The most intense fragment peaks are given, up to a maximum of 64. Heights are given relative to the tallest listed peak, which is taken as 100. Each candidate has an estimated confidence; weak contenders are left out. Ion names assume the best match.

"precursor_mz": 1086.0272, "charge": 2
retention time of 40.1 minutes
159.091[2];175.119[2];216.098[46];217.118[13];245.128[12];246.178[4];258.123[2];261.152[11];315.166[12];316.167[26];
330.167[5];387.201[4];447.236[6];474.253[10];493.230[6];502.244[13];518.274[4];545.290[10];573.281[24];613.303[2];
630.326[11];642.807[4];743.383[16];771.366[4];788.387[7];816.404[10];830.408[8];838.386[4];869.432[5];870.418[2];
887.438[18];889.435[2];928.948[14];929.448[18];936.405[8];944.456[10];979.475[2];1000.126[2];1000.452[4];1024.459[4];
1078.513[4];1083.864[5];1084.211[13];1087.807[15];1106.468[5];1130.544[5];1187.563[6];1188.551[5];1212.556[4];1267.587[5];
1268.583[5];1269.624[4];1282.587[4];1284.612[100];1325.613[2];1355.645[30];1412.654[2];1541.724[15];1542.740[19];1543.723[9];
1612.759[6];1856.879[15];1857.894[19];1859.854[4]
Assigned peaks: 261.152 -> y2, 447.236 -> y3, 518.274 -> y4, 743.383 -> y6, 830.408 -> y7, 944.456 -> y8, 1130.544 -> y9, 1187.563 -> y10, 1284.612 -> y11, 642.807 -> y11++, 1355.645 -> y12, 1541.724 -> y13, 771.366 -> y13++, 1612.759 -> y14, 1856.879 -> y16, 928.948 -> y16++, 216.098 -> b2, 315.166 -> b3, 630.326 -> b6, 816.404 -> b7, 887.438 -> b8, 1267.587 -> y11-NH3, 613.303 -> b6-NH3, 869.432 -> b8-H2O, 870.418 -> b8-NH3, 245.128 -> internal-PF, 258.123 -> internal-AW, 316.167 -> internal-PFA, 502.244 -> internal-PFAW, 573.281 -> internal-PFAWA, 159.091 -> imm. W, 929.448 -> y16++ iso1, 1268.583 -> y11-NH3 iso1, 1542.740 -> y13 iso1, 1857.894 -> y16 iso1
Peptide candidates:
#1 SQVPFAWAPGWNSPQAWNK - confident, 99%
Chemical formula: C103H139N27O26
Theoretical neutral mass: 2170.0385 Da
Error: +0.6 ppm
Matched intensity: 75%
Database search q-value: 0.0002
From protein: NADH-quinone oxidoreductase subunit G (nuoG, Q8XCX2)
Organism: Escherichia coli
Order not shown by the fragments: S1-Q2, P4-F5, P14-Q15, N18-K19

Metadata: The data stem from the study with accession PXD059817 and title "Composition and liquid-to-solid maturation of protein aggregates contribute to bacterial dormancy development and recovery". This sample is of Escherichia coli origin. The sample: material: cells; extract: insoluble protein aggregates (detergent-washed pellet). Proteins were cut into peptides with trypsin. Tandem mass spectra were obtained on Q Exactive HF.